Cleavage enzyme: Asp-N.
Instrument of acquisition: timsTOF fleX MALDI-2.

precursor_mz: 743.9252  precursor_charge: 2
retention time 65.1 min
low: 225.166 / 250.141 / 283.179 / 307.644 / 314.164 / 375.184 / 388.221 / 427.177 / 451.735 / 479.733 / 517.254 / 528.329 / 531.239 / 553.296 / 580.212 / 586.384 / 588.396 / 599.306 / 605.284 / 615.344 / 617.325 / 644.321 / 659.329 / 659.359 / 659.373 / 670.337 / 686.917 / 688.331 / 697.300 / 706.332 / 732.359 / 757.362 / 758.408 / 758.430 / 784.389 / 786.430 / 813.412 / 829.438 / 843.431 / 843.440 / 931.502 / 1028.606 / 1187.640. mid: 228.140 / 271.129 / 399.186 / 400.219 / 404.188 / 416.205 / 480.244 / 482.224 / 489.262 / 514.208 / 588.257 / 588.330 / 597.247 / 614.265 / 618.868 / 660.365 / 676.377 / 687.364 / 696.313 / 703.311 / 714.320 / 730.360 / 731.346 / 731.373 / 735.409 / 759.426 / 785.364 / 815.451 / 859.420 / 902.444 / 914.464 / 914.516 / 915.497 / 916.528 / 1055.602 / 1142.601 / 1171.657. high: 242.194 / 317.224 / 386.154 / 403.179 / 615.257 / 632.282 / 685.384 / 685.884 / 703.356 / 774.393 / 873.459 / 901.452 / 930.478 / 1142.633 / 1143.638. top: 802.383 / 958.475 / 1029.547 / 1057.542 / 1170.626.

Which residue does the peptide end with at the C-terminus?
V = valine.

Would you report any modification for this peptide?
No, none to report.

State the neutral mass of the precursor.
From (m/z − 1.00728) × 2 we get 1485.836 Da.

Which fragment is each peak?
958.475 b9, 1057.542 b10, 1029.547 a10, 802.383 b7, 1170.626 b11, 1143.638 a11 iso1, 1142.633 a11, 774.393 a7, 930.478 a9, 386.154 b3-NH3, 615.257 b5-NH3, 685.884 b13(2+) iso1, 703.356 a6, 873.459 a8, 632.282 b5, 317.224 y3, 403.179 b3, 901.452 b8, 685.384 b13(2+), 514.208 b4-NH3, 731.346 b6, 785.364 b7-NH3, 676.377 b13-H2O(2+), 400.219 int. QTVA, 416.205 int. MRQ, 614.265 b5-H2O, 735.409 precursor-NH3(2+), 714.320 b6-NH3, 517.254 int. MRQT, 375.184 a3, 586.384 y6, 531.239 b4, 784.389 b7-H2O

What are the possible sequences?
DMRQTVAVGVIKAV
Confidence: 0.99
Alternatives: none in contention

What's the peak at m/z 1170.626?
The identity of the m/z 1170.626 peak is b11: the first 11 residues (DMRQTVAVGVI), charge 1+.

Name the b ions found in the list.
b3, b4, b5, b6, b7, b8, b9, b10, b11 and b13.

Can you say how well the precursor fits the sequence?
m/z calculated: 743.9241. Resulting error: +1.4 ppm.

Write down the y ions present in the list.
y3 and y6.